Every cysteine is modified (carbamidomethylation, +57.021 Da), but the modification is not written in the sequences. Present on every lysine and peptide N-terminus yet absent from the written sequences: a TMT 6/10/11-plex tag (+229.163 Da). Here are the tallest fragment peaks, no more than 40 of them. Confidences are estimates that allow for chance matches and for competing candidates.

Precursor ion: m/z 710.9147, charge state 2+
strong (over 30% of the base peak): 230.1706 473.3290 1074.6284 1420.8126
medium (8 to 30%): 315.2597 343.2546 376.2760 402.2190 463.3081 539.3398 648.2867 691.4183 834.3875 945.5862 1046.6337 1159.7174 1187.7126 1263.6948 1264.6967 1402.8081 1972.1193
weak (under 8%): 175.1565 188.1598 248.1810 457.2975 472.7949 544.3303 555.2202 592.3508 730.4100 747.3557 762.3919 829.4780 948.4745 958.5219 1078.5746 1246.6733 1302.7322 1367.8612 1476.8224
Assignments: y1 = 376.28, y2 = 463.31, y3 = 592.35, y4 = 691.42, y7 = 1078.57, b1 = 343.25, b2 = 457.30, b3 = 544.33, b4 = 730.41, b5 = 829.48, b6 = 958.52, a1 = 315.26, precursor = 1420.81, intact tag = 230.17
Call: INSWVESK (confident)
Modified residues: only the fixed ones | Precursor mass error: +1.5 ppm | Protein's organism: Homo sapiens | Measured neutral mass: 1419.815 Da

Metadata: The sample was taken from Homo sapiens. Sample details: material: esophageal biopsy; multiplexed: Barrett's esophagus, paired adjacent normal and non-Barrett's control biopsies. Digestion of the proteins employed trypsin. Instrument: Q Exactive HF-X. Note that fragments of known charge are reported as if singly charged.